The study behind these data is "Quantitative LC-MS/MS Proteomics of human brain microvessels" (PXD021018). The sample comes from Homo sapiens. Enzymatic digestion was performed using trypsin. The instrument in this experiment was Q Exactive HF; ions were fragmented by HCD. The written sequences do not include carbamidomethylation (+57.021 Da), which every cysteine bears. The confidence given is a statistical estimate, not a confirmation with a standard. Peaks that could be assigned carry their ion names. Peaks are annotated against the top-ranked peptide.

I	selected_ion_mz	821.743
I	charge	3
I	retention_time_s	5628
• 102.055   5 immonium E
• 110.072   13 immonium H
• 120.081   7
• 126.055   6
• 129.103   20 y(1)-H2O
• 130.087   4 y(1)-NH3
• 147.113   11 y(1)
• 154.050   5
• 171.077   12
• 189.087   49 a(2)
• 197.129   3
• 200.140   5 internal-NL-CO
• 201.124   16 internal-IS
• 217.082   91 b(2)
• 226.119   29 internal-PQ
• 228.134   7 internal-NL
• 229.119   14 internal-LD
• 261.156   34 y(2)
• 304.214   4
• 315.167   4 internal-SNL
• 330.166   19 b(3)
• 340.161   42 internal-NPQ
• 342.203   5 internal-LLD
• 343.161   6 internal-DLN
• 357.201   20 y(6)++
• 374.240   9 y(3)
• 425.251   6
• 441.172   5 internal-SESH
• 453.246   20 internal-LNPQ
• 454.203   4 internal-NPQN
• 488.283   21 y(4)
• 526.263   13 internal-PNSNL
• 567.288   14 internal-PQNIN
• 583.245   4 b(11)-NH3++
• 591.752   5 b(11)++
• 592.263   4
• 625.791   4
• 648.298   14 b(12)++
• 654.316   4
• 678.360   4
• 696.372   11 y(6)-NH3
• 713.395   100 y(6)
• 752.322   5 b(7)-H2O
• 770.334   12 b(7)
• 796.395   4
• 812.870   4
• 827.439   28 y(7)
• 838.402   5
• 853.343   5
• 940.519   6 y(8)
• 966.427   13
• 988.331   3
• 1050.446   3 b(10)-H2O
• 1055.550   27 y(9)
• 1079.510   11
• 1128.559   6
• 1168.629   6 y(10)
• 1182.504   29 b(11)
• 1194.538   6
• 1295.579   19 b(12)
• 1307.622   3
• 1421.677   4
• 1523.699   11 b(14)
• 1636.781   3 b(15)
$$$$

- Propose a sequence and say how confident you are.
  SEISESHPNSNLLDLNPQNINK (very strong, 99%)